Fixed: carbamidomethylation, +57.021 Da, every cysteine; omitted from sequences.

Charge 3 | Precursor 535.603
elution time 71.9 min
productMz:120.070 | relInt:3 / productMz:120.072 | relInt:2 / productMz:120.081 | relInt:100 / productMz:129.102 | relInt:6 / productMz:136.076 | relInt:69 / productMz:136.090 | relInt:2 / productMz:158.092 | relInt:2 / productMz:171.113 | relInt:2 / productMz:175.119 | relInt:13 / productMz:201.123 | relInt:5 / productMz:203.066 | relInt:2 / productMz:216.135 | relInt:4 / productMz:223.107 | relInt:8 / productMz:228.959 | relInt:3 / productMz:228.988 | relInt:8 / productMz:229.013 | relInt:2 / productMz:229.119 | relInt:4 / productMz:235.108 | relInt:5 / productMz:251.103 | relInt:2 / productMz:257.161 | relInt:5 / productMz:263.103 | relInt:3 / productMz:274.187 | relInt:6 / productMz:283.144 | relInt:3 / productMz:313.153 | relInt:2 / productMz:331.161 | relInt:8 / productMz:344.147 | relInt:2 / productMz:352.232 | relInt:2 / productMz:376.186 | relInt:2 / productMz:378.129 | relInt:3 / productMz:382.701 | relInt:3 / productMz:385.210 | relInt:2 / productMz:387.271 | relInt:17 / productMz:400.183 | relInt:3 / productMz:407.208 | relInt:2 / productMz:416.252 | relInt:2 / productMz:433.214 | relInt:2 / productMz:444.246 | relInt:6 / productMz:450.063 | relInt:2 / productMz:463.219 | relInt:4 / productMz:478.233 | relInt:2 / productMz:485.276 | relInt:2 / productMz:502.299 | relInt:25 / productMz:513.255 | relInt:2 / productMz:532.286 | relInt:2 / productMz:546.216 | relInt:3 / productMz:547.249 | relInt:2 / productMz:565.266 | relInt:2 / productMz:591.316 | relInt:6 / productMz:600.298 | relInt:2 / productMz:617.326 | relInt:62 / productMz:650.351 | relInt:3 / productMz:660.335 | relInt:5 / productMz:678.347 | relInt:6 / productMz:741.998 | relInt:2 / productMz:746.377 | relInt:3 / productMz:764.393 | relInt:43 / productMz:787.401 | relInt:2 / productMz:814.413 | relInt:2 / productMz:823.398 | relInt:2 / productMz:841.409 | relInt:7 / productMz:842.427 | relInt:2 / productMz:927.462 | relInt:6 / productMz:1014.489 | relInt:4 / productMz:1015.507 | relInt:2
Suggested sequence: SKDIFSYFDDLVR
Probability correct: 0.99
Modifications: none | Molecular formula: C74H109N17O23 | Monoisotopic mass: 1603.7882 Da | Cleavages seen: 11 of 12 | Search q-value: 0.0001 | Order not shown by the fragments: S1-K2
Peak identities:
120.081,immonium F
136.076,immonium Y
158.092,y1-NH3
175.119,y1
201.123,internal DI-CO
216.135,b2
223.107,internal SY-CO
229.119,internal DI
235.108,internal FS
251.103,internal SY
257.161,y2-NH3
263.103,internal FD
274.187,y2
313.153,b3-H2O
331.161,b3
344.147,internal DDL
376.186,internal DIF
378.129,internal FDD
382.701,y6 2+
387.271,y3
416.252,a4
444.246,b4
463.219,internal DIFS
485.276,y4-NH3
502.299,y4
591.316,b5
600.298,y5-NH3
617.326,y5
650.351,a6
660.335,b6-H2O
678.347,b6
746.377,y6-H2O
764.393,y6
823.398,b7-H2O
841.409,b7
927.462,y7
1014.489,y8

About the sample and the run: Sample conditions: organism: Metallosphaera javensis; material: whole cells; treatment: none (host monoculture). The digesting enzyme was trypsin. Fragmentation was carried out by HCD, with Orbitrap Exploris 480 as the instrument.